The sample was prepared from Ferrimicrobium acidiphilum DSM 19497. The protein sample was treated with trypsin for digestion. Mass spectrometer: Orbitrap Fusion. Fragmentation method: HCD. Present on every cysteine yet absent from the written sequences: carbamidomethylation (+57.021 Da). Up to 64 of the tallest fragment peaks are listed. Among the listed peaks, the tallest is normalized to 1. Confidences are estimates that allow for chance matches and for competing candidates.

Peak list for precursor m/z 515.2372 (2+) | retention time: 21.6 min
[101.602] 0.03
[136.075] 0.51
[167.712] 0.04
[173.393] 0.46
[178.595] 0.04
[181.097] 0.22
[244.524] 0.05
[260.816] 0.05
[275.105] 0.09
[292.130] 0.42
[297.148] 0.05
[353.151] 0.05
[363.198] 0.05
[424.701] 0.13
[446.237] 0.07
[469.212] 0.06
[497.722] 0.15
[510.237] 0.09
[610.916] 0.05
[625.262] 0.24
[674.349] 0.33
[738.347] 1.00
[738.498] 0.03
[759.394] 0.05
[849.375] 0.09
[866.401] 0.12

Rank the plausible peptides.
YQLDM(+15.99)STR
Match probability: 99%

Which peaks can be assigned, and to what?
738.347: y(6), 136.075: imm(Y), 292.130: b(2), 674.349: y(6)-CH4SO, 625.262: y(5), 424.701: y(7)-H2O++, 866.401: y(7), 849.375: y(7)-NH3, 275.105: b(2)-NH3, 510.237: y(4), 446.237: y(4)-CH4SO, 363.198: y(3)

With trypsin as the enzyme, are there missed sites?
None present.

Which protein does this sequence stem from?
Uncharacterized protein (FEAC_18960, A0A0D8FVY4), residues 233 to 240.

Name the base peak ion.
Ion: y(6). m/z: 738.347. Corresponds to the last 6 residues (LDMSTR), charge 1+.